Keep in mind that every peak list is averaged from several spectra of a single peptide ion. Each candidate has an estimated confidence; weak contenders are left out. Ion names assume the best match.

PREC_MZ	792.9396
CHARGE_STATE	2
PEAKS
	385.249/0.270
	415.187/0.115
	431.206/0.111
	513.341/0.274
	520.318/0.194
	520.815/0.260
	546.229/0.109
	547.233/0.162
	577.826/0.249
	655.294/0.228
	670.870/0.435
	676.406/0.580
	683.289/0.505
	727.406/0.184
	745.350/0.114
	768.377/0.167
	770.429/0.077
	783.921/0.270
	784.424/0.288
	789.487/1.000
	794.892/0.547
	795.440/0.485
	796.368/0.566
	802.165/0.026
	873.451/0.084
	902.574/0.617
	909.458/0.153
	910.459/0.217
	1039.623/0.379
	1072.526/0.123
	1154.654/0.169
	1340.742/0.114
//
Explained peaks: [(385.25, "y3"), (513.34, "y4"), (676.41, "y5"), (789.49, "y6"), (902.57, "y7"), (1039.62, "y8"), (520.32, "y8++"), (1154.65, "y9"), (577.83, "y9++"), (1340.74, "y10"), (670.87, "y10++"), (727.41, "y11++"), (431.21, "b3"), (546.23, "b4"), (683.29, "b5"), (796.37, "b6"), (909.46, "b7"), (1072.53, "b8"), (655.29, "a5"), (768.38, "a6"), (783.92, "precursor-H2O++"), (784.42, "precursor-NH3++"), (415.19, "internal-LWD")]
Hits:
1) MLWDHIIYKPIR	secure, 99%
Matched intensity: 78%
Residues whose order the peaks leave open: P10-R12

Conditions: The sample was obtained from Zea mays. These are CID spectra.